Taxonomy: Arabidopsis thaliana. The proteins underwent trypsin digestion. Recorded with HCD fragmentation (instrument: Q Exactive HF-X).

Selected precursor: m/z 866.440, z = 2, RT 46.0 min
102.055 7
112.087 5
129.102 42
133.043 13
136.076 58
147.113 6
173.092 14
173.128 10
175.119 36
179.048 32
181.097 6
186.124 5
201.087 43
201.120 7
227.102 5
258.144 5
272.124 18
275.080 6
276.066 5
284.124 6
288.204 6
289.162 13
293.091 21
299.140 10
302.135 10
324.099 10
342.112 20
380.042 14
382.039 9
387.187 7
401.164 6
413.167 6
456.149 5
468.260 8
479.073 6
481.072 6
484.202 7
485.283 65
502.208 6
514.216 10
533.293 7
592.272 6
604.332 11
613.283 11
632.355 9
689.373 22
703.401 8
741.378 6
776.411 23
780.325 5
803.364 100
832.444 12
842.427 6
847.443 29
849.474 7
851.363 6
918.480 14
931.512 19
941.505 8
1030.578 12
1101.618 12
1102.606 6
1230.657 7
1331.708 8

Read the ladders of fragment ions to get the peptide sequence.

In neutral form, the 2+ precursor at m/z 866.440 has a mass of 1730.865 Da.

y series from the C-terminal end, starting value H2O + H+ (19.018):
y1 147.113: +128.095 = K
y(n) 533.293: +386.180 = an unassigned stretch
y(n) 604.332: +71.039 = A
y(n) 703.401: +99.069 = V
y(n) 832.444: +129.043 = E
y(n) 931.512: +99.068 = V
y(n) 1030.578: +99.066 = V
y(n) 1101.618: +71.040 = A
y(n) 1230.657: +129.039 = E
y(n) 1331.708: +101.051 = T
Last y ion to whole peptide (MH+): 400.16 = an unassigned stretch

From the N-terminus, the b series, with one proton (1.007) as its origin:
b2 201.087: +200.080 = a gap, perhaps A + E
b3 272.124: +71.037 = A
b4 401.164: +129.040 = E
b5 502.208: +101.044 = T

Putting the steps together: <gap 200.080>AETEAVVEVA<gap 386.180>K. This is not a full sequence.

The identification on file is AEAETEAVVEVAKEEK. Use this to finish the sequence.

200.080 Da is AE, whose residues add up to 200.080.
386.180 Da is KEE, whose residues add up to 386.180.
Its calculated mass is 1730.857 Da, and the precursor gives 1730.865.

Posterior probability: 0.99
Peak annotations: 147.113 -> y1, 533.293 -> y4, 604.332 -> y5, 703.401 -> y6, 832.444 -> y7, 931.512 -> y8, 1030.578 -> y9, 1101.618 -> y10, 1230.657 -> y11, 1331.708 -> y12, 201.087 -> b2, 272.124 -> b3, 401.164 -> b4, 502.208 -> b5, 129.102 -> y1-H2O, 258.144 -> y2-H2O, 387.187 -> y3-H2O, 484.202 -> b5-H2O, 173.092 -> a2, 284.124 -> AET-H2O internal, 302.135 -> AET internal, 102.055 -> imm(E)